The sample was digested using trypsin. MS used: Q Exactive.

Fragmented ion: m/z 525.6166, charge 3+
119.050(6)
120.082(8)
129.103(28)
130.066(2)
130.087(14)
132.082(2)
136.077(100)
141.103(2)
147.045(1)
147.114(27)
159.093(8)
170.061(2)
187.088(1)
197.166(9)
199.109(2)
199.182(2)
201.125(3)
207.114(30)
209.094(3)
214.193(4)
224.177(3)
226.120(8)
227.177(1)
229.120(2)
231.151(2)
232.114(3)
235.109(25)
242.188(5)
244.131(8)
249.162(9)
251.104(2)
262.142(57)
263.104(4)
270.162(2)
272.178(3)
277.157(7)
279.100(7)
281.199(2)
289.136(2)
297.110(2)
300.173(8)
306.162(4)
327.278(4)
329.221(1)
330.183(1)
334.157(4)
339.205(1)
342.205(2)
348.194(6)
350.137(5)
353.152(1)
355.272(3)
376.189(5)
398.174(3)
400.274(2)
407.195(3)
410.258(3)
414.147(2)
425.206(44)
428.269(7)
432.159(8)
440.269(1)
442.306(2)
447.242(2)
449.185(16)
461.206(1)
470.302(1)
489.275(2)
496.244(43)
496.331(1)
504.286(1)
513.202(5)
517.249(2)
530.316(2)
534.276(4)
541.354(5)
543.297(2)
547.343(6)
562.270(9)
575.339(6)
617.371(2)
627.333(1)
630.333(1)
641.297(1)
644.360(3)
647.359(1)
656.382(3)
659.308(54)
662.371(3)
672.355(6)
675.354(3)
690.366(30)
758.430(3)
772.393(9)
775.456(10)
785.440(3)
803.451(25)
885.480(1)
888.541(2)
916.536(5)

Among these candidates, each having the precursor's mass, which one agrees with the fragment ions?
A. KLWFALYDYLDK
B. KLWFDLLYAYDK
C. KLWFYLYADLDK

Option B: KLWFDLLYAYDK.

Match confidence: fairly confident, 90%
Fragment annotation: imm F 120.082; y1-H2O 129.103; y1-NH3 130.087; imm Y 136.077; y1 147.114; imm W 159.093; internal-LL-CO 199.182; internal-DL-CO 201.125; internal-YA-CO 207.114; a2 214.193; b2-H2O 224.177; internal-LL 227.177; internal-DL 229.120; internal-YA 235.109; b2 242.188; y2-H2O 244.131; internal-LY-CO 249.162; internal-YD-CO 251.104; y2 262.142; internal-FD 263.104; internal-LW-CO 272.178; internal-LY 277.157; internal-YD 279.100; internal-LW 300.173; internal-WF-CO 306.162; internal-WF 334.157; internal-DLL 342.205; internal-LYA 348.194; internal-AYD 350.137; internal-FDL 376.189; internal-YAY 398.174; a3 400.274; y3-H2O 407.195; b3-H2O 410.258; y3 425.206; b3 428.269; internal-LWF 447.242; internal-WFD 449.185; internal-FDLL 489.275; y4 496.244; internal-YAYD 513.202; a4 547.343; internal-LWFD 562.270; b4 575.339; y5-H2O 641.297; y5 659.308; a5 662.371; b5-H2O 672.355; b5 690.366; y6 772.393; a6 775.456; b6-H2O 785.440; b6 803.451; y7 885.480; a7 888.541; b7 916.536